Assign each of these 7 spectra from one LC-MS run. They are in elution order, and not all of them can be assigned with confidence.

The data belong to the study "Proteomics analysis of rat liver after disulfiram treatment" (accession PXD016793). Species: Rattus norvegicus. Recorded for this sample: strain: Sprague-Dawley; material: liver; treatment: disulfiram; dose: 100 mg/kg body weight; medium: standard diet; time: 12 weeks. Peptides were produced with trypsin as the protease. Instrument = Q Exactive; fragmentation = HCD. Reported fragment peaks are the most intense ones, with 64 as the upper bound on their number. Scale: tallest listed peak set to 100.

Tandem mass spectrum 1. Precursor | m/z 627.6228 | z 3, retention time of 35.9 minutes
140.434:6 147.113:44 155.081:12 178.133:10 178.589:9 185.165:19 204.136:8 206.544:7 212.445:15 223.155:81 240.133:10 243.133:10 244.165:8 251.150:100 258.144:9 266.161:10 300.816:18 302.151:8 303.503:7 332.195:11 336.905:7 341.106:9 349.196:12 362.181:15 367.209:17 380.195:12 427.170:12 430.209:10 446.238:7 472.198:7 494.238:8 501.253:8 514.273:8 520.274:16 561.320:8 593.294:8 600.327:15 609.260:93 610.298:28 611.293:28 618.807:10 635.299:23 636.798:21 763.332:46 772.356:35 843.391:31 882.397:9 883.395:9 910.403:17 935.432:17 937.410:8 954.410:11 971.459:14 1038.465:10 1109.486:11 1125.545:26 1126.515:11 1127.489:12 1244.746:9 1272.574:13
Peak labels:
- 147.113: y1 +K
- 332.195: y3 +GQ
- 520.274: y5 +TS
- 635.299: y6 +D
- 772.356: y7 +H
- 843.391: y8 +A
- 971.459: y9 +Q
- 1272.574: y12 +PGF
- 636.798: y12++
- 251.150: b2 +HL
- 380.195: b3 +E
- 494.238: b4 +N
- 609.260: b5 +D
- 763.332: b7 +PG
- 910.403: b8 +F
- 1038.465: b9 +Q
- 1109.486: b10 +A
- 258.144: y2-NH3
- 954.410: y9-NH3
- 362.181: b3-H2O
- 223.155: a2
- 155.081: int. PG
- 243.133: int. LE
- 302.151: int. PGF
- 430.209: int. PGFQ
Candidate sequences:
1) HLENDPGFQAHDTSGQK [0.99]

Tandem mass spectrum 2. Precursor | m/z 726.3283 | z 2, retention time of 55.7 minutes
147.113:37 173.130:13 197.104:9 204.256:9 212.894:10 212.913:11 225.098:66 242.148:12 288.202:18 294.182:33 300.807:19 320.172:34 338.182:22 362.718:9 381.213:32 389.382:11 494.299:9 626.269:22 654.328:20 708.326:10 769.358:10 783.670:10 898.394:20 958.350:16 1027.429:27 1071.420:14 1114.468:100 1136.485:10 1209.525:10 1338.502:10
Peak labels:
- 147.113: y1 +K
- 294.182: y2 +F
- 381.213: y3 +S
- 494.299: y4 +L
- 654.328: y5 +C(cam)
- 769.358: y6 +D
- 898.394: y7 +E
- 1027.429: y8 +E
- 1114.468: y9 +S
- 626.269: y10++ +H
- 338.182: b3 +ISH
- 958.350: b8
- 320.172: b3-H2O
- 173.130: a2
- 197.104: int. SH-CO
- 225.098: int. SH
Candidate sequences:
1) ISHSEEDC(cam)LSFK [0.99]

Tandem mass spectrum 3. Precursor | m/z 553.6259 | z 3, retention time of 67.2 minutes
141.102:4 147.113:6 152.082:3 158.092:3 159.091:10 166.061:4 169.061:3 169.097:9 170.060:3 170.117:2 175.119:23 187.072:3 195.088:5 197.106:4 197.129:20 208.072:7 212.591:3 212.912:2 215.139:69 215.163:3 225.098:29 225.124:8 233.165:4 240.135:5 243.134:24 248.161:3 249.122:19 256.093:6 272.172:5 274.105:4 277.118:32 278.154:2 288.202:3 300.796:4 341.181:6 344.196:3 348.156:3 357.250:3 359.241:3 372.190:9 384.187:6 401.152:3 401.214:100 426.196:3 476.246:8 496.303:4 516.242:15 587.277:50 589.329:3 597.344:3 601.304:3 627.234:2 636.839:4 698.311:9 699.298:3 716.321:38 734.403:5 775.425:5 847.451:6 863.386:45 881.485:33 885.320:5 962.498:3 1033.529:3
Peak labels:
- 175.119: y1 +R
- 288.202: y2 +I
- 359.241: y3 +A
- 496.303: y4 +H
- 597.344: y5 +T
- 734.403: y6 +H
- 962.498: y8 +DL
- 636.839: y12++
- 187.072: b2 +EG
- 274.105: b3 +S
- 158.092: y1-NH3
- 169.061: b2-H2O
- 256.093: b3-H2O
Candidate sequences:
1) EGSLPAAADLHTHAIR [0.90]
Further peaks fit a co-eluting peptide: ELFEADPER, charge 2, m/z 553.26; its peaks: b2 243.134, y3 401.214, y4 516.242, y5 587.277, y6 716.321, y7 863.386

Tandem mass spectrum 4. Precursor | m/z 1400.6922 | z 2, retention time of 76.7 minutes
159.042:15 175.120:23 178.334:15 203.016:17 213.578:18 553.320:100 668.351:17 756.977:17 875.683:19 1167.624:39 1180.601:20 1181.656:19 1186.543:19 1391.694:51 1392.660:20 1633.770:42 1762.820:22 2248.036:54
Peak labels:
- 175.120: y1 +R
- 553.320: y4 +LHQ
- 668.351: y5 +D
- 1167.624: y9
- 1633.770: b14
- 1762.820: b15 +E
- 2248.036: b19
- 1391.694: precursor-H2O++
Candidate sequences:
1) EDESIRPFKVETSDEEIKDLHQR [0.60]

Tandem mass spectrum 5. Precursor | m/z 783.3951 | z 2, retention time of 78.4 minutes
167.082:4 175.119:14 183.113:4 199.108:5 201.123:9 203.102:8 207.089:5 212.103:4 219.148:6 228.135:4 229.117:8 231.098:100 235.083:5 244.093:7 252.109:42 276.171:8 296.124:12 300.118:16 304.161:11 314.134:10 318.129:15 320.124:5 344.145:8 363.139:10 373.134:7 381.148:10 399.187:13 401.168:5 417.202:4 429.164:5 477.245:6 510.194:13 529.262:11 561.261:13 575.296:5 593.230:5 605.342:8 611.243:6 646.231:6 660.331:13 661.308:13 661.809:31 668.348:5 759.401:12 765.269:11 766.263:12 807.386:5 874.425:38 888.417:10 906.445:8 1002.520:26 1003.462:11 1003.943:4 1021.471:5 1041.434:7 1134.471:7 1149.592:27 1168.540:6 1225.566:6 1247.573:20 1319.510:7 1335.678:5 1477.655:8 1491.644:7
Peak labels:
- 175.119: y1 +R
- 304.161: y2 +E
- 561.261: y5 +GAE
- 660.331: y6 +V
- 759.401: y7 +V
- 874.425: y8 +D
- 1002.520: y9 +K
- 1149.592: y10 +F
- 575.296: y10++
- 1335.678: y12 +SV
- 668.348: y12++
- 231.098: b2 +TE
- 318.129: b3 +S
- 417.202: b4 +V
- 807.386: b7 +FKD
- 300.118: b3-H2O
- 399.187: b4-H2O
- 203.102: a2
- 228.135: int. VGA
- 276.171: int. FK
Candidate sequences:
1) TESVFKDVVGAEER [0.99]

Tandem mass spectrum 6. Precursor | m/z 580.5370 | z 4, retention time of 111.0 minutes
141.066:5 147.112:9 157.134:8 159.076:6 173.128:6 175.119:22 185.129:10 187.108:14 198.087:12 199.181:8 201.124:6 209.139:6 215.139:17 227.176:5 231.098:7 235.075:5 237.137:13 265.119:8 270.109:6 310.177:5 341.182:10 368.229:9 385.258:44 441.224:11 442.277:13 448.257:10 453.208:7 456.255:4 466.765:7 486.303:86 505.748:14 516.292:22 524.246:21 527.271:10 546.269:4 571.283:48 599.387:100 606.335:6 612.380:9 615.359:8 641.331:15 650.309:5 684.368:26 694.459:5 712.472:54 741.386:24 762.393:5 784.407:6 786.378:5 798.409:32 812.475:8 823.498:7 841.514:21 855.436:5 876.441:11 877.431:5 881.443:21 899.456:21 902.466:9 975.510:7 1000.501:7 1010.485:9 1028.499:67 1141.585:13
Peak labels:
- 147.112: y1 +K
- 310.177: y2 +Y
- 641.331: y5 +PFS
- 546.269: y18++++
- 237.137: b2 +HV
- 453.208: b4 +SE
- 524.246: b5 +A
- 209.139: a2
Candidate sequences:
1) HVSEAIC(cam)NEQHLFLPFSYK [0.90]
Further peaks fit a co-eluting peptide: RLDADLGGTEILTPLR, charge 3, m/z 580.66; its peaks: y1 175.119, y3 385.258, b4 456.255, y4 486.303, b5 571.283, y5 599.387, b6 684.368, y6 712.472, b7 741.386, b8 798.409, y7 841.514, b9 899.456, b10 1028.499, b11 1141.585

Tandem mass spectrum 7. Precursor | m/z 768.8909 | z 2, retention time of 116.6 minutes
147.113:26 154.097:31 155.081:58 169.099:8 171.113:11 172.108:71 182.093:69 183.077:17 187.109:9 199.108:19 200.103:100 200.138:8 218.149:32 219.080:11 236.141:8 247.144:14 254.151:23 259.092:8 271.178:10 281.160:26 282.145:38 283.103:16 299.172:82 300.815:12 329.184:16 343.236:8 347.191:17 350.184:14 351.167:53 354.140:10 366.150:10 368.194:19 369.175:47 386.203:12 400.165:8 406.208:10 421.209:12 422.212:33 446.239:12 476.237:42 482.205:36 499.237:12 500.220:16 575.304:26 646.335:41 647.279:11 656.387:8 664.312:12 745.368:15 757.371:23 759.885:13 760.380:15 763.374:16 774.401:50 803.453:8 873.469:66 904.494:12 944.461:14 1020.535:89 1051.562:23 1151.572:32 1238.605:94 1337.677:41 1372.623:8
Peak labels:
- 147.113: y1 +K
- 218.149: y2 +A
- 347.191: y3 +E
- 476.237: y4 +E
- 575.304: y5 +V
- 646.335: y6 +A
- 774.401: y7 +Q
- 873.469: y8 +V
- 1020.535: y9 +F
- 1151.572: y10 +M
- 1238.605: y11 +S
- 1337.677: y12 +V
- 200.103: b2 +QA
- 299.172: b3 +V
- 386.203: b4 +S
- 664.312: b6 +MF
- 763.374: b7 +V
- 200.138: y2-H2O
- 329.184: y3-H2O
- 757.371: y7-NH3
- 182.093: b2-H2O
- 183.077: b2-NH3
- 281.160: b3-H2O
- 282.145: b3-NH3
- 368.194: b4-H2O
- 369.175: b4-NH3
- 499.237: b5-H2O
- 500.220: b5-NH3
- 647.279: b6-NH3
- 745.368: b7-H2O
- 944.461: b9-H2O
- 172.108: a2
- 271.178: a3
- 759.885: precursor-H2O++
- 760.380: precursor-NH3++
- 169.099: int. VS-H2O
- 171.113: int. AV
- 187.109: int. VS
- 219.080: int. SM
- 247.144: int. FV
- 259.092: int. EE
- 366.150: int. SMF
- 446.239: int. FVQA
Candidate sequences:
1) QAVSMFVQAVEEAK [0.99]